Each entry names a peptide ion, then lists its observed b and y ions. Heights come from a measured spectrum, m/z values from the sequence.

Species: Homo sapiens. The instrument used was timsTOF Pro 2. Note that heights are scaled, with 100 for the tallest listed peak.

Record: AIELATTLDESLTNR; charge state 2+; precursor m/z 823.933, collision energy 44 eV
314.1711[56] [b3]
390.2096[32] [y3]
427.2551[62] [b4]
498.2922[49] [b5]
503.2936[51] [y4]
590.3256[92] [y5]
599.3399[100] [b6]
700.3876[33] [b7]
719.3682[35] [y6]
834.3952[71] [y7]
928.4986[18] [b9]
947.4792[63] [y8]
1048.5270[66] [y9]
1149.5746[90] [y10]
1220.6117[32] [y11]
1333.6958[15] [y12]
1462.7384[21] [y13]

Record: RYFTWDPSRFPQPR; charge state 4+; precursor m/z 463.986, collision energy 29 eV
272.1717[35] [y2]
320.1717[65] [b2]
444.2459[33] [y7(2+)]
467.2401[68] [b3]
492.7723[100] [y8(2+)]
497.2831[70] [y4]
550.2858[58] [y9(2+)]
568.2878[38] [b4]
643.3254[97] [y10(2+)]
644.3515[36] [y5]
754.3671[14] [b5]
869.3940[44] [b6]

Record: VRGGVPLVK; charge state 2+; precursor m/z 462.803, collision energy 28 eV
246.1812[50] [y2]
456.3181[54] [y4]
469.2881[47] [b5]
669.4294[47] [y7]
679.4250[100] [b7]
778.4934[92] [b8]

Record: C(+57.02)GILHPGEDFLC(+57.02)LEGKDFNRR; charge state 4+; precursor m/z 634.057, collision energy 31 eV
296.6693[67] [y4(2+)]
331.1435[64] [b3]
418.2303[45] [y6(2+)]
444.2275[36] [b4]
446.7410[75] [y7(2+)]
490.2188[61] [b9(2+)]
511.2623[63] [y8(2+)]
567.8044[79] [y9(2+)]
581.2864[15] [b5]
592.3314[62] [y4]
620.2950[100] [b11(2+)]
647.8197[76] [y10(2+)]
704.3617[64] [y11(2+)]
707.3583[48] [y5]
735.3607[75] [b7]
777.8959[37] [y12(2+)]
835.4094[79] [y13(2+)]
892.4748[23] [y7]
899.9307[74] [y14(2+)]
928.4414[84] [y15(2+)]
976.9678[66] [y16(2+)]
979.4302[38] [b9]
1126.4987[60] [b10]
1239.5826[28] [b11]

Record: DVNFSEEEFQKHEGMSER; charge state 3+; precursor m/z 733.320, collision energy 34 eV
215.1026[6] [b2]
329.1456[46] [b3]
391.1936[57] [y3]
423.1822[43] [y7(2+)]
476.2140[59] [b4]
522.2341[72] [y4]
563.2460[54] [b5]
579.2555[37] [y5]
624.7932[19] [y10(2+)]
689.3145[68] [y11(2+)]
692.2886[41] [b6]
708.2981[44] [y6]
753.8357[94] [y12(2+)]
810.3522[59] [b13(2+)]
818.3570[49] [y13(2+)]
845.3571[22] [y7]
861.8730[100] [y14(2+)]
935.4072[60] [y15(2+)]
973.4520[6] [y8]
992.4287[25] [y16(2+)]
1101.5106[20] [y9]
1248.5790[27] [y10]

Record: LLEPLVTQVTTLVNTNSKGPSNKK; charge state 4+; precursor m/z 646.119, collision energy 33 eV
453.2708[44] [b4]
566.3548[44] [b5]
630.3569[20] [y6]
637.3466[100] [y12(2+)]
665.4232[28] [b6]
693.8886[46] [y13(2+)]
744.4125[65] [y14(2+)]
758.4519[38] [y7]
766.4709[21] [b7]
794.9363[64] [y15(2+)]
844.4705[33] [y16(2+)]
845.4839[8] [y8]
894.5295[18] [b8]
908.4998[24] [y17(2+)]
959.0236[47] [y18(2+)]
959.5269[70] [y9]
993.5979[43] [b9]
1060.5746[30] [y10]

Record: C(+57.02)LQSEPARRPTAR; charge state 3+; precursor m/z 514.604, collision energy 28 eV
444.2565[67] [y4]
462.7780[78] [y8(2+)]
549.7773[91] [b9(2+)]
600.3576[78] [y5]
634.8445[100] [y11(2+)]
684.3461[87] [b12(2+)]
942.4462[23] [b8]

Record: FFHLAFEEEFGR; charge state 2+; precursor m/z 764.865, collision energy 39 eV
295.1441[33] [b2]
379.2088[29] [y3]
432.2030[84] [b3]
508.2514[38] [y4]
545.2871[44] [b4]
616.3242[31] [b5]
637.2940[29] [y5]
763.3926[33] [b6]
766.3366[48] [y6]
892.4352[29] [b7]
913.4050[100] [y7]
984.4421[87] [y8]
1097.5262[41] [y9]
1150.5204[43] [b9]
1234.5851[33] [y10]

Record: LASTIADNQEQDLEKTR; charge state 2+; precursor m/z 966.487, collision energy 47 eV
373.2082[41] [b4]
486.2922[59] [b5]
533.3042[68] [y4]
557.3293[100] [b6]
672.3563[47] [b7]
889.4738[36] [y7]
1018.5164[34] [y8]
1043.5004[36] [b10]
1171.5590[32] [b11]
1260.6179[50] [y10]
1446.6819[34] [y12]

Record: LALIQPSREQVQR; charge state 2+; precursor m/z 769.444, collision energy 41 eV
298.2125[100] [b3]
411.2966[61] [b4]
530.3045[43] [y4]
999.5330[42] [y8]
1008.5837[63] [b9]
1127.5916[46] [y9]
1136.6422[62] [b10]
1363.7693[51] [b12]

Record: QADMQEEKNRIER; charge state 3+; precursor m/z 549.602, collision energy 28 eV
315.1299[29] [b3]
537.2885[32] [y8(2+)]
601.3178[100] [y9(2+)]
666.8381[3] [y10(2+)]
724.3516[22] [y11(2+)]
759.8701[33] [y12(2+)]

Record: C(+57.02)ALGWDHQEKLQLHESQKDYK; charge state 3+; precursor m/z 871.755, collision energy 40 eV
310.1761[60] [y2]
345.1591[47] [b3]
402.1806[58] [b4]
425.2031[48] [y3]
549.2271[7] [b9(2+)]
574.2908[48] [y9(2+)]
588.2599[38] [b5]
638.3200[34] [y10(2+)]
694.8621[61] [y11(2+)]
703.2868[62] [b6]
733.8459[45] [b12(2+)]
768.3887[38] [y6]
790.3879[54] [b13(2+)]
840.3458[49] [b7]
897.4312[70] [y7]
923.4387[50] [b15(2+)]
955.9896[65] [y15(2+)]
968.4043[100] [b8]
1013.5031[13] [y16(2+)]
1034.4901[71] [y8]
1097.4469[18] [b9]
1106.5427[61] [y17(2+)]
1135.0535[7] [y18(2+)]
1147.5742[19] [y9]
1152.5449[40] [b19(2+)]
1191.5955[53] [y19(2+)]
1225.5419[36] [b10]
1234.0765[42] [b20(2+)]
1338.6260[28] [b11]

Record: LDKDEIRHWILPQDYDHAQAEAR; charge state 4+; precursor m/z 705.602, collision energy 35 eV
246.1561[61] [y2]
375.1987[38] [y3]
391.6988[40] [y7(2+)]
446.2358[30] [y4]
449.2123[61] [y8(2+)]
472.2402[47] [b4]
530.7440[46] [y9(2+)]
574.2944[23] [y5]
588.2574[45] [y10(2+)]
597.3067[64] [b9(2+)]
601.2828[19] [b5]
645.3315[25] [y6]
653.8488[47] [b10(2+)]
700.8131[99] [y12(2+)]
710.3908[70] [b11(2+)]
757.3552[100] [y13(2+)]
782.3904[24] [y7]
813.8972[35] [y14(2+)]
822.9465[32] [b13(2+)]
880.4600[53] [b14(2+)]
897.4173[11] [y8]
906.9368[25] [y15(2+)]
1007.5269[58] [b8]
1019.5051[23] [b16(2+)]
1060.4806[37] [y9]
1174.5802[25] [y19(2+)]
1175.5076[26] [y10]
1303.5662[46] [y11]
1306.6902[31] [b10]
1400.6189[31] [y12]
1419.7743[21] [b11]